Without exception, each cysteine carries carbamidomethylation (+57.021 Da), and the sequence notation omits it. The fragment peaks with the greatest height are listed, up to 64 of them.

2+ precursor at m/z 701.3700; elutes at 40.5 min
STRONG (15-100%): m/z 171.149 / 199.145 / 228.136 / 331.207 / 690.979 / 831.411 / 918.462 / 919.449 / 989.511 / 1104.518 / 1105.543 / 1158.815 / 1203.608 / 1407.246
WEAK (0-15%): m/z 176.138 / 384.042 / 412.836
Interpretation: VVVDASGNESIGVR
How sure: 90%
Explained intensity: 69%
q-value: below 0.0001
From protein: Dihydrolipoyllysine-residue acetyltransferase component of pyruvate dehydrogenase complex (dlaT, P9WIS7)
Residues whose order the peaks leave open: S6-I11, G12-R14
What each peak is:
171.149: a2
199.145: b2
331.207: y3
918.462: y9
989.511: y10
1104.518: y11
1203.608: y12

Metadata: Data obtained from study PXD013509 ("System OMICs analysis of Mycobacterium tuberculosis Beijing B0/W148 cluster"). This one is from Mycobacterium tuberculosis. Sample details: material: cells; medium: Middlebrook 7H9 with OADC; extract: whole-cell lysate, in-gel trypsin digest. Digestion: trypsin. What were the spectra measured on? Q Exactive.